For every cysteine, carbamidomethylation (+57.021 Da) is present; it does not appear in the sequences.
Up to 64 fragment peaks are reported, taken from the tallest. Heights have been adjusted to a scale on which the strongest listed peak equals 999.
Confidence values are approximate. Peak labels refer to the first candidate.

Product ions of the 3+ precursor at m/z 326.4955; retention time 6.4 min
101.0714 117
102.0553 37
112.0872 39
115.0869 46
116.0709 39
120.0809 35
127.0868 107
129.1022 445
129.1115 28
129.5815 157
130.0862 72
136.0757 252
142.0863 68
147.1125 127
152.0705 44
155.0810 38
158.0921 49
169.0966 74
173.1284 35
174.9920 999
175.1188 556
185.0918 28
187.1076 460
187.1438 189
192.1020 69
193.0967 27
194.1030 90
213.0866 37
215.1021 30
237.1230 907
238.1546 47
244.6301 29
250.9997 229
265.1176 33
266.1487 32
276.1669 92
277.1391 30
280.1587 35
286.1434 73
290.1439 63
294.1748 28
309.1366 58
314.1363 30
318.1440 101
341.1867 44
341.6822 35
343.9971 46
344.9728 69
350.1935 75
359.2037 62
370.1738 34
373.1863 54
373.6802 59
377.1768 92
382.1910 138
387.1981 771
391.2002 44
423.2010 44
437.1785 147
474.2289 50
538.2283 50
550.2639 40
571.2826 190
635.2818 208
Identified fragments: y1 at 175.12 | y2 at 276.17 | y3 at 423.20 | y4 at 538.23 | y5 at 635.28 | y5(2+) at 318.14 | y6(2+) at 382.19 | b2 at 215.10 | y1-NH3 at 158.09 | y2-H2O(2+) at 129.58 | y3-CH4SO at 359.20 | y4-CH4SO at 474.23 | y5-CH4SO at 571.28 | y5-CH4SO(2+) at 286.14 | y5-H2O(2+) at 309.14 | y6-CH4SO(2+) at 350.19 | y6-H2O(2+) at 373.19 | y6-NH3(2+) at 373.68 | a2 at 187.11 | imm. R-NH3 at 112.09
Likeliest peptide: DVKPDM(ox)TR
How sure: 0.99
Modified residues: oxidation on M6
Formula: C39H68N12O15S
Matched intensity: 31%
Cleavages seen: 6 of 7
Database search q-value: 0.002
Measured neutral mass: 976.465 Da
Order taken from the database: D1-V2

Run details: In terms of species, the sample is from Marchantia polymorpha. The proteins were cleaved with trypsin. Instrument and fragmentation method: Q Exactive Plus, HCD.